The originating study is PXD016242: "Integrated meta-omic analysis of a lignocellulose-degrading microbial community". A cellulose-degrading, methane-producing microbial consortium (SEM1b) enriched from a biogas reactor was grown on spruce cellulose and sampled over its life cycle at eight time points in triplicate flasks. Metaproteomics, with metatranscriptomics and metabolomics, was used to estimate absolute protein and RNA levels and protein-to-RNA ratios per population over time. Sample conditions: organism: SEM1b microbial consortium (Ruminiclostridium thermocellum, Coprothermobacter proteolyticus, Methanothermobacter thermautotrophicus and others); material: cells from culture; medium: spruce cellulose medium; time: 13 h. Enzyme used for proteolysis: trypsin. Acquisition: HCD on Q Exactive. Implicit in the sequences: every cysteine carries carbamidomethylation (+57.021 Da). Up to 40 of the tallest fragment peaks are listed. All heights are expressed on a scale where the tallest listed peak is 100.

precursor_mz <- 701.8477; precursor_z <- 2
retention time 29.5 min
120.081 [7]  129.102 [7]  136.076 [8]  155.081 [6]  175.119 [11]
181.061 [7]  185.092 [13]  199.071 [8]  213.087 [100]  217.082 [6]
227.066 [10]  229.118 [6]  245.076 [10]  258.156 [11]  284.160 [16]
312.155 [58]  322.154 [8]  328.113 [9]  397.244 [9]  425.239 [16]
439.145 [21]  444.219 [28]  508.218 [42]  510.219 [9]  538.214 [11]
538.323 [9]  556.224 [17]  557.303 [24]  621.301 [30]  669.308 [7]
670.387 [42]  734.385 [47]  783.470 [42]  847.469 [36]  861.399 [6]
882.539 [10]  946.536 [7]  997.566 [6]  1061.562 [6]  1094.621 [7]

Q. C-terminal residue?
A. Arginine (R).

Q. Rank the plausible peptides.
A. EDPDVILIGEM[+15.9949]R
ID confidence: 99%

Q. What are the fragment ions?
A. 175.12 -> y(1) | 322.15 -> y(2) | 508.22 -> y(4) | 621.30 -> y(5) | 734.39 -> y(6) | 847.47 -> y(7) | 946.54 -> y(8) | 1061.56 -> y(9) | 245.08 -> b(2) | 556.22 -> b(5) | 669.31 -> b(6) | 258.16 -> y(2)-64 | 444.22 -> y(4)-64 | 557.30 -> y(5)-64 | 670.39 -> y(6)-64 | 783.47 -> y(7)-64 | 882.54 -> y(8)-64 | 997.57 -> y(9)-64 | 1094.62 -> y(10)-64 | 227.07 -> b(2)-18 | 439.15 -> b(4)-18 | 538.21 -> b(5)-18 | 217.08 -> a(2) | 312.16 -> int(PDV) | 328.11 -> int(DPD) | 425.24 -> int(PDVI) | 538.32 -> int(PDVIL)

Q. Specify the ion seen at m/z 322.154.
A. The identity of the m/z 322.154 peak is y(2): the last 2 residues (MR), charge 1+.

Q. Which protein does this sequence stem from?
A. Twitching motility protein (Cthe_1106, A3DEF9, Acetivibrio thermocellus), residues 195 to 206; the same sequence is also encoded elsewhere (other genes: 1).